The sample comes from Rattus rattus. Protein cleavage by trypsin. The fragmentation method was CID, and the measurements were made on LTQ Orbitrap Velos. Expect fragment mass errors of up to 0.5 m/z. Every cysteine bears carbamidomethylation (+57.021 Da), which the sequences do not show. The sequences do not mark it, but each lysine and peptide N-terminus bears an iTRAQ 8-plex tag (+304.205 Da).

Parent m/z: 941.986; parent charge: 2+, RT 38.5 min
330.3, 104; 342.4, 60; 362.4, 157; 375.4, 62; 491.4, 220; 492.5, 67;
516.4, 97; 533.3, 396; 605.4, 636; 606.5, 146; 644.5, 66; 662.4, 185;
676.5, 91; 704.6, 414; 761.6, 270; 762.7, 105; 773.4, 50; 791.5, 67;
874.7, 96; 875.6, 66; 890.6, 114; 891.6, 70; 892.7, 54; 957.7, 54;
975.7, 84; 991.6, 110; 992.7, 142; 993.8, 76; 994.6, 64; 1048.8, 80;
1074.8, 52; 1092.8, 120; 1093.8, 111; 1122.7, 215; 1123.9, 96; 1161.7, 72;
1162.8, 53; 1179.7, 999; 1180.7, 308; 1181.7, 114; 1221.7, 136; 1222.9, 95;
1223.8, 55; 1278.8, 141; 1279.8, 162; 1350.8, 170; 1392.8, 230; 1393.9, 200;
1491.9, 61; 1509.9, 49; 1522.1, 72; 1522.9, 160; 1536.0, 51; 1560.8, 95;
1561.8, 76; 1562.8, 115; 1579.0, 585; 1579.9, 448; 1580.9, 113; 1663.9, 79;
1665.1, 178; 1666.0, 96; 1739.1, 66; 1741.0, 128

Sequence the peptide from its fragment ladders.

The neutral mass calculated from the precursor m/z 941.986 and charge 2+ is 1881.957 Da.

y-ion series, C-terminus onward, starting at 19.018 (water plus a proton):
y? 375.4: +356.4 = a stretch of undetermined residues
y? 533.3: +157.9 = possibly A + S, or G + T (order not shown)
y? 662.4: +129.1 = E
y? 761.6: +99.2 = V
y? 890.6: +129.0 = E
y? 991.6: +101.0 = T
y? 1092.8: +101.2 = T
y? 1179.7: +86.9 = S
y? 1278.8: +99.1 = V
y? 1392.8: +114.0 = N
What is left from the last y ion to MH+: 490.2 = possibly W, or A + D, or E + G, or S + V, after taking off the terminal +304.21 (order not shown)

The b series goes from the N-terminus, and its starting value is a proton (1.007):
b1 362.4: +361.4 = G with the terminal +304.21
b2 491.4: +129.0 = E
b3 605.4: +114.0 = N
b4 704.6: +99.2 = V
b5 791.5: +86.9 = S
b? 1122.7: +331.2 = a stretch of undetermined residues
b? 1221.7: +99.0 = V
b? 1350.8: +129.1 = E

Putting the steps together: GENVSTTEVE{157.9}{356.4}. This is not a full sequence.

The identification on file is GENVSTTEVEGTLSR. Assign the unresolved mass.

The gap of 157.9 is GT, calculated 158.069.
The gap of 356.4 is LSR, calculated 356.217.
The whole peptide comes to 1881.959 Da, against 1881.957 measured.

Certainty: confident
Assigned peaks: 362.4 b1 | 375.4 y3 | 491.4 b2 | 492.5 b2 M+1 | 516.4 y5-NH3 | 533.3 y5 | 605.4 b3 | 606.5 b3 M+1 | 644.5 y6-H2O | 662.4 y6 | 676.5 a4 | 704.6 b4 | 761.6 y7 | 762.7 y7 M+1 | 773.4 b5-H2O | 791.5 b5 | 874.7 b6-H2O | 890.6 y8 | 891.6 y8 M+1 | 975.7 b7-H2O | 991.6 y9 | 1074.8 y10-H2O | 1092.8 y10 | 1122.7 b8 | 1161.7 y11-H2O | 1179.7 y11 | 1180.7 y11 M+1 | 1221.7 b9 | 1278.8 y12 | 1350.8 b10 | 1392.8 y13 | 1393.9 y13 M+1 | 1491.9 b12-NH3